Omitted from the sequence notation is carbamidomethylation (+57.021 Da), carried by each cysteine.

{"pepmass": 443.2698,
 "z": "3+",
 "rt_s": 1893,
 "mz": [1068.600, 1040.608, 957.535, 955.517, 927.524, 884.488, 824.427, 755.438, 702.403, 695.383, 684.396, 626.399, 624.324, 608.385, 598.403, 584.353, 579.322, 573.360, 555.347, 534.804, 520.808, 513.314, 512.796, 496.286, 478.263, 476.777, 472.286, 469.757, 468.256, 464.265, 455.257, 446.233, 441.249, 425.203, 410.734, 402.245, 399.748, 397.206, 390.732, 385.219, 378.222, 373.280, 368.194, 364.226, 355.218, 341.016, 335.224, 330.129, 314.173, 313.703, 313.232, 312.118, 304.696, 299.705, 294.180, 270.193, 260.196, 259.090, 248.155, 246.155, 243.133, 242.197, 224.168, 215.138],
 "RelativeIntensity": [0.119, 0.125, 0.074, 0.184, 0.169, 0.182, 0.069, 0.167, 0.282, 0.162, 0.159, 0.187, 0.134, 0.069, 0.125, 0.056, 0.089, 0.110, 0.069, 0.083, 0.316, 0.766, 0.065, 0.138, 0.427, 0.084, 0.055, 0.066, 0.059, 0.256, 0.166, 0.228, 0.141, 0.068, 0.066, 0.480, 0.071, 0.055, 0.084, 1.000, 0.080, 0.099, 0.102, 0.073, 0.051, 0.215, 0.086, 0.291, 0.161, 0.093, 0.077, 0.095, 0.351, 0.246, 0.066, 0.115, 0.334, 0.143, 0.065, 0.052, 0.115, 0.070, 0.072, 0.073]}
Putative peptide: RLDKLEEAIIK - confident
Mods: none; Precursor error: +0.4 ppm; Bond coverage: 8 of 10; Measured neutral mass: 1326.788 Da; Stretches of unproven order: R1-L2, I10-K11
Peaks accounted for: b3 (385.219); b4 (513.314); b8^2 (478.263); b5-18^2 (304.696); y2 (260.196); y9-18^2 (520.808); int(EEA) (330.129); y6 (702.403); b5 (626.399); b8 (955.517); b7 (884.488); a8 (927.524); b6 (755.438); int(EAI) (314.173); y6-18 (684.396); int(EE) (259.090); b4-17 (496.286); a5 (598.403); y9-18 (1040.608); b9 (1068.600); b2 (270.193); int(LE) (243.133); y5 (573.360); b3-17 (368.194); y3 (373.280); int(EEA-18) (312.118); b5^2 (313.703); b9^2 (534.804); b6^2 (378.222); int(LE-28) (215.138); a2 (242.197); b5-18 (608.385); y5-18 (555.347); b4-18^2 (248.155)

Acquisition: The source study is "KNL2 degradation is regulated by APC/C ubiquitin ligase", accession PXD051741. The specimen is from Arabidopsis thaliana. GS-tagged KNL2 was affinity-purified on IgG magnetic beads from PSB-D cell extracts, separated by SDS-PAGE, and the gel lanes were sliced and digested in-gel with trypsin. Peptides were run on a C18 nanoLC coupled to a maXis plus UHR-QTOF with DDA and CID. The sample: extract: IgG bead affinity purification, in-gel tryptic digest. For digestion, trypsin was used. The instrument in this experiment was maXis.